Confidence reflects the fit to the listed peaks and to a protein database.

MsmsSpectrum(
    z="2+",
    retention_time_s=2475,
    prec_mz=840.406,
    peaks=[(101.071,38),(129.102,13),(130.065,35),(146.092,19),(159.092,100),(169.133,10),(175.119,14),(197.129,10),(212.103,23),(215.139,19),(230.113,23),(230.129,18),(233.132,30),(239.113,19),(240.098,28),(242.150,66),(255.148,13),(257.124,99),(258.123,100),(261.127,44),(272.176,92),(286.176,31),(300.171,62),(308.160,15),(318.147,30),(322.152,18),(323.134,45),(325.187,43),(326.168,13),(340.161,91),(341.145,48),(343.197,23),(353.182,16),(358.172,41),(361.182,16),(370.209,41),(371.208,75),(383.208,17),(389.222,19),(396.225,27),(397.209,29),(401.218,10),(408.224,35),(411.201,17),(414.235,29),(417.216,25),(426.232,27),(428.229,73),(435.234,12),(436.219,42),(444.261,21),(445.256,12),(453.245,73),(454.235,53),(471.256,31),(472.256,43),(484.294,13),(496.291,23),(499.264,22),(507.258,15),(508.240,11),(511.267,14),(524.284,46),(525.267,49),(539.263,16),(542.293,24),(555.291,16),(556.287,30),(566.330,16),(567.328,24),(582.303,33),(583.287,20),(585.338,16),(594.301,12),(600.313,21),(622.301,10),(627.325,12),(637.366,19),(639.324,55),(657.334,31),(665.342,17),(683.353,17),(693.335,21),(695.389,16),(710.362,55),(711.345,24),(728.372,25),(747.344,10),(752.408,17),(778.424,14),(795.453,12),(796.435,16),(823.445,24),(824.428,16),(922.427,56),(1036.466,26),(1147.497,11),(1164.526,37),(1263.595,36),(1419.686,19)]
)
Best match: M(ox)LGVVQNPTFTDADR (highly likely, 90%)
Modifications: oxidation on M1; Chemical formula: C71H114N20O25S; Theoretical neutral mass: 1678.7985 Da; Explained intensity: 14%; Bonds covered: 8 of 14; Protein's organism: Mycobacterium tuberculosis; Neutral mass: 1678.797 Da; Residues the ladder does not order: M1-L2, P8-D12, A13-D14
Peaks accounted for: 922.427 y8, 261.127 b2, 101.071 imm. Q, 1164.526 y10, 1263.595 y11, 318.147 b3, 233.132 a2, 1036.466 y9, 417.216 b4, 389.222 a4, 1419.686 y13, 361.182 y3, 175.119 y1, 1147.497 y10-NH3, 197.129 b2-CH4SO

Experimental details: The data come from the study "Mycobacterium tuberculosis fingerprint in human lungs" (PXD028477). Species in the dataset: Homo sapiens and Mycobacterium tuberculosis H37Rv. The sample: material: exhaled breath condensate; extract: total protein, trypsin digest. The peptides come from proteins digested with trypsin. Instrument: Q Exactive HF-X.